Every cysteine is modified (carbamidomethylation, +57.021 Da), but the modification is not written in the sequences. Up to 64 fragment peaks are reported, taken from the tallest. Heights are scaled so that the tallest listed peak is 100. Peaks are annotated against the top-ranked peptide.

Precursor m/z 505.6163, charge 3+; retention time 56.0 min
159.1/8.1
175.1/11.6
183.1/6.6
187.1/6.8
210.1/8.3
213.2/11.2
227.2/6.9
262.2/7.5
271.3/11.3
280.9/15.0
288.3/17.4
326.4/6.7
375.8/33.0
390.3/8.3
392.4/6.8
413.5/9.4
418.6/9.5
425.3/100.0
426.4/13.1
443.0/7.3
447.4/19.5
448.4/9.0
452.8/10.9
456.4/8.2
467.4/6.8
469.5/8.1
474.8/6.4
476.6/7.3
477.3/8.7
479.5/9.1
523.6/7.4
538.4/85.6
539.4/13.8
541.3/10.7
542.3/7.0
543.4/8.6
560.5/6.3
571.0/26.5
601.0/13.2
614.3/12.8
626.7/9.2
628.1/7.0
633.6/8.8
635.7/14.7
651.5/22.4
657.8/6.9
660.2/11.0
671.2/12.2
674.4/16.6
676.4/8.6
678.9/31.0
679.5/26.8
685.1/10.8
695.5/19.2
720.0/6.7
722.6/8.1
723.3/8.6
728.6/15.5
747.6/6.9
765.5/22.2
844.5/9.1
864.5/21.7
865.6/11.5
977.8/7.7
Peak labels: 175.1 (y1), 288.3 (y2), 425.3 (y3), 538.4 (y4), 651.5 (y5), 375.8 (y6^2), 571.0 (y9^2), 635.7 (y10^2), 678.9 (y11^2), 722.6 (y12^2), 159.1 (b2), 765.5 (b7), 864.5 (b8), 614.3 (b11^2), 671.2 (b12^2), 271.3 (y2-17), 426.4 (y3 iso1), 539.4 (y4 iso1)
Top candidate: ASSEFKDVLLHLR
Conf.: 0.99
Monoisotopic mass: 1513.8253 Da | Explained intensity: 51% | Backbone bonds with an ion: 10 of 12 | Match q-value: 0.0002 | Residues the ladder does not order: F5-D7

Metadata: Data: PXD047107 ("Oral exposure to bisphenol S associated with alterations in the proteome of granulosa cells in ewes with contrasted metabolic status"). The sample originates from Ovis aries. Sample details: strain: Ile-de-France; material: granulosa cells from preovulatory follicles; fraction: gel band 1. The digesting enzyme was trypsin. MS used: LTQ Orbitrap Velos. Fragment m/z values are accurate only to about 0.5.